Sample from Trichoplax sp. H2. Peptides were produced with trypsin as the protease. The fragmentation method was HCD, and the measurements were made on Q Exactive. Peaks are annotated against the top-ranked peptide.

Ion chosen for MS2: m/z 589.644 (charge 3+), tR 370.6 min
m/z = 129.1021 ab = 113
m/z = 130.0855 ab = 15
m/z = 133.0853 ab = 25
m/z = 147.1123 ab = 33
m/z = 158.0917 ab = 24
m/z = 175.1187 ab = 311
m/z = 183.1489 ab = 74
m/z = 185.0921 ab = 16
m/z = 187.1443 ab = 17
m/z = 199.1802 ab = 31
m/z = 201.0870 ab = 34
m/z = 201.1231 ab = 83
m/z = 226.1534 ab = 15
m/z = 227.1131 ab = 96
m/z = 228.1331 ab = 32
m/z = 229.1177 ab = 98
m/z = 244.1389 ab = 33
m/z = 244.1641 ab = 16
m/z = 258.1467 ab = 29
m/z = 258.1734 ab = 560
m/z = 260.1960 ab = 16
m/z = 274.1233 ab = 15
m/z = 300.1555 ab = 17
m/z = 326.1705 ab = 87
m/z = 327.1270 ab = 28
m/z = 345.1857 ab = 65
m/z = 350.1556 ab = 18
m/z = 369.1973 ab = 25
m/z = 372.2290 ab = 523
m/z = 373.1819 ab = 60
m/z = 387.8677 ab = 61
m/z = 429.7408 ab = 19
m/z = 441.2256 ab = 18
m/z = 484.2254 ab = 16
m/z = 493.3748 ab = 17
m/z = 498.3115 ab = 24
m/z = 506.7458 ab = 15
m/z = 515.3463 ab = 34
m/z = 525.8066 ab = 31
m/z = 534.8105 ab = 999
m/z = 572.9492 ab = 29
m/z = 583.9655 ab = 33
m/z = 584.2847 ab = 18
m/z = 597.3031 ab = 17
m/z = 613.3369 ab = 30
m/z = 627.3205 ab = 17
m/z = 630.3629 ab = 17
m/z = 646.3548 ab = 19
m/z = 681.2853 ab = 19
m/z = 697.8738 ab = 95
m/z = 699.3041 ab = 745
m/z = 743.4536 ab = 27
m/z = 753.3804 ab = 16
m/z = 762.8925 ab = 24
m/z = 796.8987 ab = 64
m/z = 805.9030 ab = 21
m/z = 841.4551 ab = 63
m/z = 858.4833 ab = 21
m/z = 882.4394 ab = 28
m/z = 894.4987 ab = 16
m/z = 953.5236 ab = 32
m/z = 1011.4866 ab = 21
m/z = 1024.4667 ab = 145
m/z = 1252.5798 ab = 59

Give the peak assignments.
175.1187 y_1+, 515.3463 y_4+, 258.1734 y_4++, 630.3629 y_5+, 743.4536 y_6+, 372.2290 y_6++, 858.4833 y_7+, 429.7408 y_7++, 534.8105 y_9++, 697.8738 y_12++, 244.1389 b_2+, 373.1819 b_3+, 584.2847 b_5+, 699.3041 b_6+, 350.1556 b_6++, 1024.4667 b_9+, 1252.5798 b_11+, 796.8987 b_14++, 158.0917 y_1-NH3+, 498.3115 y_4-NH3+, 613.3369 y_5-NH3+, 841.4551 y_7-NH3+, 525.8066 y_9-H2O++, 753.3804 y_13-H2O++, 227.1131 b_2-NH3+, 681.2853 b_6-H2O+, 345.1857 a_3+, 583.9655 prec-NH3+++, 201.1231 ID-CO internal, 229.1177 ID internal, 300.1555 DLA internal, 326.1705 DPI internal, 327.1270 PND internal

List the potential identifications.
SREPNDPIDIDLARR [0.99]

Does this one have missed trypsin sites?
n = 2; after R2 and R14.

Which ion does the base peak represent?
Assignment for m/z 534.8105: y_9++, i.e. the last 9 residues (PIDIDLARR), charge 2+.

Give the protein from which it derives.
Uncharacterized protein (TRIADDRAFT_21132, B3RNY6, Trichoplax adhaerens), residues 28 to 42.

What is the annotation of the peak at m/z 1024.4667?
Ion b_9+ is the peak at m/z 1024.4667: the first 9 residues (SREPNDPID), charge 1+.